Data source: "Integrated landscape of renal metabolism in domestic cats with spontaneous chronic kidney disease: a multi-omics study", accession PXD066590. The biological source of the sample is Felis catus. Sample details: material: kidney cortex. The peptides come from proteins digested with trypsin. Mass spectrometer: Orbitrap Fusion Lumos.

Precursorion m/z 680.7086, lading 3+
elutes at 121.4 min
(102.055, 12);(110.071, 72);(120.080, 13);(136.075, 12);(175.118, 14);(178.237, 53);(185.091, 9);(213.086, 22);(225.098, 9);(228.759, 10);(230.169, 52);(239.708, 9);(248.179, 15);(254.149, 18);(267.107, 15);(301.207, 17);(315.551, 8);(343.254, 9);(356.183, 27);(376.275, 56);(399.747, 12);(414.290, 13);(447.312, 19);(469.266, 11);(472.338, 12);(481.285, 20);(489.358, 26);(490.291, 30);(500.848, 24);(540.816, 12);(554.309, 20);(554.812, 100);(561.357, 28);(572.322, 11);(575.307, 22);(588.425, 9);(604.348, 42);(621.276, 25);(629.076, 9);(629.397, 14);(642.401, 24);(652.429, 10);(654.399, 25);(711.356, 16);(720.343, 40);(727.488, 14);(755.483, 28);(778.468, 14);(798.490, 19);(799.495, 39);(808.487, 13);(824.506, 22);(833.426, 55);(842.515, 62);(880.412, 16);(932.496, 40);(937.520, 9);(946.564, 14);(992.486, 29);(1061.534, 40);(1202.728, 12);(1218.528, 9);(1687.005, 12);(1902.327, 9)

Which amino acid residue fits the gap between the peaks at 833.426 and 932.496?
The match is valine (V): gap 99.070, residue mass 99.068.

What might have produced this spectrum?
(tmt)-LIEGLSHEVIVSAAC(cam)GR (prob. 99%)

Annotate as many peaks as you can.
102.055	immonium E
110.071	immonium H
175.118	y1
225.098	internal SH
230.169	intact tag
267.107	internal HE
343.254	b1
481.285	b7-H2O++
490.291	b7++
554.812	b8++
604.348	b9++
621.276	y6
642.401	b4
720.343	y7
727.488	a5
755.483	b5
824.506	b6-H2O
833.426	y8
842.515	b6
932.496	y9
1061.534	y10

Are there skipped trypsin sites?
None present.